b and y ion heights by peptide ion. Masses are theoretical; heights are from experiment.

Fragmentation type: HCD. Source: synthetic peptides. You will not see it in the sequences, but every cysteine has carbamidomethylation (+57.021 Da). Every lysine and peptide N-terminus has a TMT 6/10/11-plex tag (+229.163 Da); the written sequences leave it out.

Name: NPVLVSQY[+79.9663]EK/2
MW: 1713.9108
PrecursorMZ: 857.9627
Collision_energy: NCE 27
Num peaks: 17
344.213 100 b1
376.276 33 y1
441.266 5 b2
505.318 5 y2
540.334 28 b3
653.418 32 b4
686.360 20 y9++
748.348 7 y3
752.487 50 b5
876.407 5 y4
963.439 58 y5
1062.507 20 y6
1175.591 19 y7
1210.607 3 b8
1274.660 5 y8
1339.650 5 b9
1371.712 38 y9

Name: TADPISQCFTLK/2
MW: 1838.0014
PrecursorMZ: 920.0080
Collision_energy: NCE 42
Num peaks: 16
331.218 34 b1
376.276 42 y1
402.255 22 b2
489.360 14 y2
517.282 100 b3
590.407 10 y3
614.335 8 b4
727.419 6 b5
737.476 5 y4
814.451 3 b6
897.507 4 y5
942.509 2 b7
1025.565 2 y6
1102.540 2 b8
1112.597 4 y7
1322.734 3 y9

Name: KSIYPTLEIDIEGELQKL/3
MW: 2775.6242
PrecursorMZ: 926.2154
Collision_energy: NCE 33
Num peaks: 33
394.276 8 b3++
475.807 22 b4++
489.360 14 y2
524.334 3 b5++
574.858 19 b6++
587.428 4 b1
617.418 24 y3
631.400 21 b7++
674.460 1 b2
695.921 75 b8++
730.502 17 y4
752.463 19 b9++
787.544 5 b3
809.976 100 b10++
859.545 7 y5
866.518 15 b11++
916.567 33 y6
931.040 17 b12++
950.608 13 b4
959.551 5 b13++
1024.072 8 b14++
1045.609 22 y7
1080.614 3 b15++
1144.643 2 b16++
1148.708 3 b6
1158.693 8 y8
1261.792 2 b7
1273.720 14 y9
1386.804 6 y10
1390.835 4 b8
1503.919 1 b9
1515.847 2 y11
1618.946 2 b10

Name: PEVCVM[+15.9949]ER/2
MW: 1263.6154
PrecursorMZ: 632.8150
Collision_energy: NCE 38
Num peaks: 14
175.119 100 y1
304.162 21 y2
327.223 1 b1
451.197 1 y3
456.266 47 b2
550.265 1 y4
555.334 50 b3
710.296 2 y5
715.365 45 b4
809.364 4 y6
814.433 30 b5
938.407 1 y7
961.468 5 b6
1090.511 4 b7

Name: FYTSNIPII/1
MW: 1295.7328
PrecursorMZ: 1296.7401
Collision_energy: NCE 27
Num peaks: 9
342.239 3 y3
377.239 4 b1
540.302 5 b2
641.350 7 b3
728.382 6 b4
842.425 46 b5
955.509 100 b6
1052.561 1 b7
1165.646 9 b8

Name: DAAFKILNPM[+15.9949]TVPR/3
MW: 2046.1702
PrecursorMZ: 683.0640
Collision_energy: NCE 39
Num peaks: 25
175.119 18 y1
272.172 28 y2
345.197 31 b1
358.692 2 y6++
371.240 25 y3
416.234 17 b2
472.288 13 y4
487.271 20 b3
496.302 65 b5++
552.845 57 b6++
609.387 49 b7++
634.340 13 b4
666.408 100 b8++
714.934 5 b9++
716.376 4 y6
788.452 2 b10++
830.419 2 y7
838.976 2 b11++
851.997 3 y13++
943.503 2 y8
991.598 2 b5
1056.587 1 y9
1104.682 1 b6
1217.766 1 b7
1331.809 1 b8

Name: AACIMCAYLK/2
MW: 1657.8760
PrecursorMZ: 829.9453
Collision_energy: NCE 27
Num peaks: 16
301.207 47 b1
372.244 26 b2
376.276 100 y1
489.360 23 y2
532.275 24 b3
645.359 32 b4
652.423 21 y3
723.460 22 y4
776.400 31 b5
883.491 31 y5
936.430 16 b6
1014.531 33 y6
1127.615 14 y7
1170.531 16 b8
1283.615 13 b9
1287.646 12 y8

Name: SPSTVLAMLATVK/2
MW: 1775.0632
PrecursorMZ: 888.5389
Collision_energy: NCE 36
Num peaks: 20
317.202 61 b1
376.276 100 y1
475.344 18 y2
501.287 6 b3
576.392 30 y3
602.335 21 b4
647.429 25 y4
701.403 30 b5
760.513 14 y5
814.487 22 b6
885.524 26 b7
891.553 17 y6
962.591 17 y7
1016.565 16 b8
1075.675 14 y8
1129.649 9 b9
1174.743 3 y9
1200.686 8 b10
1301.734 5 b11
1459.876 6 y12